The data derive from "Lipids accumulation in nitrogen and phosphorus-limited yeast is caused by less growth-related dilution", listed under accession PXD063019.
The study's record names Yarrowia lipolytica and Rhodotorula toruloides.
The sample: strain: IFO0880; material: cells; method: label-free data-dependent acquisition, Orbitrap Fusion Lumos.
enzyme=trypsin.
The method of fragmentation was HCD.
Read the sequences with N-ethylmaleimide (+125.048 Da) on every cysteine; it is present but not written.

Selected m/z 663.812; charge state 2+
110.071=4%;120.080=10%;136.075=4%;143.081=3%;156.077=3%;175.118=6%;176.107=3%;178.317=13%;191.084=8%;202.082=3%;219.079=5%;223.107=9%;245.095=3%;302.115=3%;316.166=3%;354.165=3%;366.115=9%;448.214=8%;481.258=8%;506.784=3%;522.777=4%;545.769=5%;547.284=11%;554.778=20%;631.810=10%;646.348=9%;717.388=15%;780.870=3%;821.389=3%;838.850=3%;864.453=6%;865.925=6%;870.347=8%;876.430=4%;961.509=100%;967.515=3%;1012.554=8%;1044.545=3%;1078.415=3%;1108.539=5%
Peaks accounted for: y1 +R at 175.118; y4 +GSE at 448.214; y5 +V at 547.284; y6 +V at 646.348; y7 +A at 717.388; y8 +F at 864.453; y9 +P at 961.509; y9^2+ at 481.258; y10 +M(ox) at 1108.539; y10^2+ at 554.778; b2 +SM at 219.079; b3 +M(ox) at 366.115; y10-CH4SO at 1044.545; y10-CH4SO^2+ at 522.777; y10-H2O^2+ at 545.769; b3-CH4SO at 302.115; a2 at 191.084; precursor-CH4SO^2+ at 631.810; internal M(ox)P at 245.095; internal PFA at 316.166; imm(F) at 120.080
Likeliest peptide: SMM(ox)PFAVVGSER
P(correct): 99%
Mods: oxidation on M3; Elemental formula: C56H91N15O18S2; Share of listed intensity explained: 73%; Bonds covered: 8 of 11; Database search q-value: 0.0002